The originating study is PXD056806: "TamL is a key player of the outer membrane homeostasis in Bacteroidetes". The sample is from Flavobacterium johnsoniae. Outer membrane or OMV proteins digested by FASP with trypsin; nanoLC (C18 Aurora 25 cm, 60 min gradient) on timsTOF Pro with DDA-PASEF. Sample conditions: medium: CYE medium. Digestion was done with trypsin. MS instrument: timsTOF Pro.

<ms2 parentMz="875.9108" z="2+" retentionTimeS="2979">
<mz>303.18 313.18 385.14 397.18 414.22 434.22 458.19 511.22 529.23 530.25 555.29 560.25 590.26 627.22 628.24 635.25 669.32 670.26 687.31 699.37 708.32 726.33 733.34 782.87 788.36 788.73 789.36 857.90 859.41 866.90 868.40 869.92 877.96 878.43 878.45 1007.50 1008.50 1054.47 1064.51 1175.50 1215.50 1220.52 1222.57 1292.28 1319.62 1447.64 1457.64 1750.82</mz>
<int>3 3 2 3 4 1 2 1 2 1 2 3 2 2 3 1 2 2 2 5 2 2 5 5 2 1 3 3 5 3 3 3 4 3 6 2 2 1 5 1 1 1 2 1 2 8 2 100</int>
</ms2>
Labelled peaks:
414.22	b3
511.22	b4-H2O
529.23	b4
669.32	y12^2
687.31	b6
699.37	y5
726.33	b7-H2O
733.34	y13^2
782.87	y14^2
866.90	prec-H2O^2
1007.50	y8
1064.51	y9
1215.50	b11
1222.57	y11
1319.62	y12-H2O
1447.64	y13-H2O
1457.64	b13
1750.82	prec
Proposed peptide: WVQDGTGGNHYIEFK, 99%
Modifications: none | Calculated mass: 1749.8111 Da | Intensity explained: 68% | Cleavages seen: 9 of 14 | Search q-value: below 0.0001 | Protein: Uncharacterized protein (SAMN05444388_108177, A0A1M5RL74) | Location: 196-210 | Organism: Flavobacterium johnsoniae